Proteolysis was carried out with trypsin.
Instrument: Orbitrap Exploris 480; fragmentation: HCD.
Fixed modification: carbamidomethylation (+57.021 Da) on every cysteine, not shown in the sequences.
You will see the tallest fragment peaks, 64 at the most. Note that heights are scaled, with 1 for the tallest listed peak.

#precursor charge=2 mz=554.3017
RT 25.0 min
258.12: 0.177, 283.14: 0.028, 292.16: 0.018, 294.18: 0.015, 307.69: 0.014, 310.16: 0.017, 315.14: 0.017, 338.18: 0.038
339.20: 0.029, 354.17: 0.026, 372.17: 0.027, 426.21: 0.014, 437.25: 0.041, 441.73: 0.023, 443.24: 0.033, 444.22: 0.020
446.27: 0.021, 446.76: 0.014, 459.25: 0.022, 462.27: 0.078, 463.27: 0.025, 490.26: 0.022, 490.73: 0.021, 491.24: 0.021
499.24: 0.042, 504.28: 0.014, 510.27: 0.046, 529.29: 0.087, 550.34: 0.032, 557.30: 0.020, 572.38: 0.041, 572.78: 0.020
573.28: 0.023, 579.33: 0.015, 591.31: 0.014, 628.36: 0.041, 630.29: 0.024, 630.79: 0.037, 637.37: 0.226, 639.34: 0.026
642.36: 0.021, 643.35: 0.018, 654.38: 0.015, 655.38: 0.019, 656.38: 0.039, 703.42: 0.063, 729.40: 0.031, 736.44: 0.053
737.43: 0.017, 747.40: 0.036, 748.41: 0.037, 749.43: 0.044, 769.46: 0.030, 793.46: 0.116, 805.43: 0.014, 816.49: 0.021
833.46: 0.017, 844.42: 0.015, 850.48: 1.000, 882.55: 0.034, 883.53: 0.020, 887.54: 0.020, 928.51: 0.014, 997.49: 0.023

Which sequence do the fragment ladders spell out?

Since the precursor at m/z 554.3017 has charge 2+, its neutral mass is 1106.589 Da.

In the y series, reading runs from the C-terminus and begins at water plus a proton (19.018):
y2 338.18: +319.16 = a mass that would fit R + Y
y3 437.25: +99.07 = V
y4 550.34: +113.09 = L/I
y5 637.37: +87.03 = S
y6 736.44: +99.07 = V
y7 793.46: +57.02 = G
y8 850.48: +57.02 = G
Gap between the last y ion and the whole peptide (MH+): 257.12 = a mass that would fit A + W, or E + Q

b series | from N-terminus | start H+ (1.007):
b2 258.12: +257.11 = a mass that would fit A + W, or E + Q
b3 315.14: +57.02 = G
b4 372.17: +57.03 = G

That gives [gap 257.11]GGVSLV[gap 319.16]; these steps do not settle the rest. Each L may be isoleucine.

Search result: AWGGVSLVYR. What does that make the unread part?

AW weighs 257.116, for the gap of 257.11.
YR weighs 319.164, for the gap of 319.16.
Whole peptide: calculated 1106.587 Da, measured 1106.589.

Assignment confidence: 0.99
Interpreted peaks: 258.12 b2, 315.14 b3, 338.18 y2, 372.17 b4, 437.25 y3, 510.27 y9-NH3^2+, 550.34 y4, 637.37 y5, 736.44 y6, 793.46 y7, 833.46 y8-NH3, 850.48 y8